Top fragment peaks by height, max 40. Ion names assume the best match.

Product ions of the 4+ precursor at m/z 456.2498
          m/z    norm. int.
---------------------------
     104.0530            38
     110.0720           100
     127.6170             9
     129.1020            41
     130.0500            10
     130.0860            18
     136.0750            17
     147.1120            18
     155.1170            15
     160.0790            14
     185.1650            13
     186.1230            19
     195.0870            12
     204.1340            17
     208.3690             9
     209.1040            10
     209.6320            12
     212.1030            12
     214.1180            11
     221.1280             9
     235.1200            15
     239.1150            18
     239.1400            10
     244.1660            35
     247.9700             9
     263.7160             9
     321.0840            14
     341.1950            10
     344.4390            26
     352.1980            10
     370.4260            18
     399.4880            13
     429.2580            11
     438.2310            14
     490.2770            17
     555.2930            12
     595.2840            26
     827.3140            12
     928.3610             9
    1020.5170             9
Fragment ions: 147.1120 -> y1 +K, 204.1340 -> y2 +G, 341.1950 -> y3 +H, 555.2930 -> y5 +VD, 1020.5170 -> y10, 490.2770 -> b4, 352.1980 -> b6++ +VN, 129.1020 -> y1-H2O, 130.0860 -> y1-NH3, 186.1230 -> y2-H2O, 239.1400 -> b2-NH3, 110.0720 -> imm. H
Shortlist:
  [+26.0157]-TKPHVNVGTIGHVDHGK 40%

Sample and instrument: Conditions of this sample: material: cell-free expression reaction (PURE system); time: 16 h at 37 °C; extract: tryptic digest. Proteins were subjected to digestion with trypsin. Instrument = Q Exactive.